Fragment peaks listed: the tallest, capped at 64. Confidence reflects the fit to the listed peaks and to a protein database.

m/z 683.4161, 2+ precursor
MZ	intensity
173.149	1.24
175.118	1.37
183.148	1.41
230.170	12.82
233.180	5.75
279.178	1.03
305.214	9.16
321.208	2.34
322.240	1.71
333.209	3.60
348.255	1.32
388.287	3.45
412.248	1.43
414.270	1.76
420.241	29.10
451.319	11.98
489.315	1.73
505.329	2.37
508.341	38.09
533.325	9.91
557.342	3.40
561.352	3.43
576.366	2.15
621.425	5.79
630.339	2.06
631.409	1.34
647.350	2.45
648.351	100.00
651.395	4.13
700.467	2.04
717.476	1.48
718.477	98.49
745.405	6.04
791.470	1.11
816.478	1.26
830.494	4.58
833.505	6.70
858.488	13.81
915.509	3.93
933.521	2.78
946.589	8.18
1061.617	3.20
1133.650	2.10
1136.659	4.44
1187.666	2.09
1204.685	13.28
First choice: (+304.21)-DLDPIGK(+304.21)
Confidence: near certain, 99%
Not ruled out: -
Chemical formula: C49[13C]14H106N10[15N]4O18 | Precursor mass error: +1.2 ppm | Backbone bonds with an ion: 6 of 6 | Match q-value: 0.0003 | Source protein: Programmed cell death 6-interacting protein (Pdcd6ip, Q9WU78) | Position in protein: 328-334 | Organism: Mus musculus | Residues whose order the peaks leave open: none
Matched peaks: 451.319 -> y1+, 508.341 -> y2+, 621.425 -> y3+, 718.477 -> y4+, 833.505 -> y5+, 946.589 -> y6+, 420.241 -> b1+, 533.325 -> b2+, 648.351 -> b3+, 745.405 -> b4+, 858.488 -> b5+, 915.509 -> b6+, 700.467 -> y4-H2O+, 816.478 -> y5-NH3+, 630.339 -> b3-H2O+, 505.329 -> a2+, 830.494 -> a5+, 305.214 -> cleaved tag

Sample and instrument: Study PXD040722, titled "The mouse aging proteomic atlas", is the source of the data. Sample species: Mus musculus. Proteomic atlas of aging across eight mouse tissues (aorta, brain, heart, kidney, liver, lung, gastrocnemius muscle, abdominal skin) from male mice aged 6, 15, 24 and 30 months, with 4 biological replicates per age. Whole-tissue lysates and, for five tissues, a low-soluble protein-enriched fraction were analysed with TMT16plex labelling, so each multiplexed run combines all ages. Sample details: strain: C57BL/6J; genotype: wild type; mixed in run: ages 6, 15, 24 and 30 months. The proteins had been digested by trypsin. The instrument used was Orbitrap Fusion Lumos.